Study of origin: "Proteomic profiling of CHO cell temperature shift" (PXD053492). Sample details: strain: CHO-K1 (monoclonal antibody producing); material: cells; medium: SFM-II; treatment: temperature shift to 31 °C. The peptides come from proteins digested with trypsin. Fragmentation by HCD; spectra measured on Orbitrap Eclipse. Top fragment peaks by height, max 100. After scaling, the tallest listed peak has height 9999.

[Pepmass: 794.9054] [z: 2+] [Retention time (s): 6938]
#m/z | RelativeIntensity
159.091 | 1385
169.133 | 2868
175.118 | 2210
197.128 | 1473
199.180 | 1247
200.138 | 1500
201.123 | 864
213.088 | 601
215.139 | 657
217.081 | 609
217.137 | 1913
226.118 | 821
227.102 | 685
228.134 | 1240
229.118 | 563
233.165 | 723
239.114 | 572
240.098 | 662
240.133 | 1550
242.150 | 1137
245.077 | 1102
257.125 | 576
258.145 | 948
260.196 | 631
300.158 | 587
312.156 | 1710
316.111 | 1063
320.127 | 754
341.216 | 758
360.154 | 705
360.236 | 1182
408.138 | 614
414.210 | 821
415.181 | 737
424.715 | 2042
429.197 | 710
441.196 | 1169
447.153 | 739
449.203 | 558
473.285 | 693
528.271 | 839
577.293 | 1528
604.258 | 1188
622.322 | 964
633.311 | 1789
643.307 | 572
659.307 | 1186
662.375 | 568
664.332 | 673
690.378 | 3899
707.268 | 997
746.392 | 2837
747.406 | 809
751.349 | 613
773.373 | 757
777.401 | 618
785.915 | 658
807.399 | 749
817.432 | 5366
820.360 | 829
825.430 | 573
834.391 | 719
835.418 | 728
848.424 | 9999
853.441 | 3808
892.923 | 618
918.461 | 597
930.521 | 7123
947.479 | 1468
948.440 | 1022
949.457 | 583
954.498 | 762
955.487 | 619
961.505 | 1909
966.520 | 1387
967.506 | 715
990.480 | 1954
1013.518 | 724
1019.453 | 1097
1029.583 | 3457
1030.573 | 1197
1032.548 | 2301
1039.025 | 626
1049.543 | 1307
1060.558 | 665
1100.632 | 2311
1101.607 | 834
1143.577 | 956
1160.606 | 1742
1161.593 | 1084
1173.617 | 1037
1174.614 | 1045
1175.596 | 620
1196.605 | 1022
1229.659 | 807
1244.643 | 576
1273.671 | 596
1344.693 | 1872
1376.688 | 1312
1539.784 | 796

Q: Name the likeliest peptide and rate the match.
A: LMDEAVLALC(cam)NLAR
Confidence in the match: firm, 99%

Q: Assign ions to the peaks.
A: 175.12 y_1 | 217.14 a_2 | 316.11 internal DEA | 360.15 b_3 | 415.18 internal DEAV | 447.15 internal MDEA | 473.29 y_4 | 633.31 y_5 | 659.31 b_6 | 664.33 y_12-NH3++ | 746.39 y_6 | 785.92 parent-H2O++ | 817.43 y_7 | 825.43 b_8-H2O | 930.52 y_8 | 1029.58 y_9 | 1100.63 y_10 | 1229.66 y_11 | 1344.69 y_12

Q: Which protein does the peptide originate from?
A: Translational activator GCN1 (I79_001227, G3GU75), residues 334 to 347; number of other genes with the same peptide: 2.

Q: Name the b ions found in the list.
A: b3 and b6.